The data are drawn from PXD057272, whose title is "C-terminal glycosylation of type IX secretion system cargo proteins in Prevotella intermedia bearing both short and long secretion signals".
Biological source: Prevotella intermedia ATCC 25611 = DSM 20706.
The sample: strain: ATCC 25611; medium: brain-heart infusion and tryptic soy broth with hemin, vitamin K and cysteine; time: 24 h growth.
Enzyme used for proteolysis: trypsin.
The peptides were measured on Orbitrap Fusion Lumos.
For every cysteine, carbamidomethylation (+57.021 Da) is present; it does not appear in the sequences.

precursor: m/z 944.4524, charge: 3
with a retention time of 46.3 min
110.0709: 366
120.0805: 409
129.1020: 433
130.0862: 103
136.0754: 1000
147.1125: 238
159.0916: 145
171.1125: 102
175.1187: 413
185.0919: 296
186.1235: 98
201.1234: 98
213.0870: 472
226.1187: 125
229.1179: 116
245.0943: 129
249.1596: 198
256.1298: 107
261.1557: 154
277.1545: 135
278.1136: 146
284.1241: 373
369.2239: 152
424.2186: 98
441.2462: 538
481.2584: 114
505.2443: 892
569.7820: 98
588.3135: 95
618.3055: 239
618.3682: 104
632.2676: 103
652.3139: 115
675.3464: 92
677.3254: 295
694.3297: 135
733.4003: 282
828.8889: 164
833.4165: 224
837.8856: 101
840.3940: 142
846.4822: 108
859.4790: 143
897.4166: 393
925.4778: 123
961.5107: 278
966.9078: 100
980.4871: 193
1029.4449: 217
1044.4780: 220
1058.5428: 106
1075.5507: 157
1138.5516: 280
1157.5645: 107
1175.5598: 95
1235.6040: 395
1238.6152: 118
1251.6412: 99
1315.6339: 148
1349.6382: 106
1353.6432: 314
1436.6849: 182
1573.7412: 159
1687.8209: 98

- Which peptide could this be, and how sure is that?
  KRGYLDLDNYDYGTLFGTSFPM[+15.9949]NK
Match confidence: very high, 99%
Close rivals: nothing close

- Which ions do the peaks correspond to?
  120.0805 Imm-F
129.1020 y1-H2O
130.0862 y1-NH3
136.0754 Imm-Y
147.1125 y1
201.1234 internal-LD-CO
229.1179 internal-LD
245.0943 internal-PM[+15.9949]
249.1596 internal-YL-CO
261.1557 y2
277.1545 internal-YL
278.1136 internal-NY
441.2462 y4-CH4SO
481.2584 b8(2+)
505.2443 y4
588.3135 y5-CH4SO
618.3682 b5
652.3139 y5
675.3464 y6-CH4SO
677.3254 b11(2+)
733.4003 b6
828.8889 b14-H2O(2+)
833.4165 y8-CH4SO
837.8856 b14(2+)
840.3940 y7
846.4822 b7
897.4166 y8
961.5107 b8
980.4871 y9-CH4SO
1044.4780 y9
1075.5507 b9
1157.5645 y10
1238.6152 b10
1251.6412 y12-CH4SO
1315.6339 y12
1353.6432 b11
1573.7412 b13

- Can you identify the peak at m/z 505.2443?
  The peak at m/z 505.2443 comes from y4, that is, the last 4 residues (PMNK), charge 1+.

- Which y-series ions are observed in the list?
  y1, y2, y4, y5, y7, y8, y9, y10 and y12.

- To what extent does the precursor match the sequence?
  The theoretical value, m/z 944.4497, yields a relative error of +2.9 ppm.

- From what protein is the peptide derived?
  Aminopeptidase (CLI71_03185, A0A2A6END9), residues 350 to 373 (not unique: other genes encoding it, 1).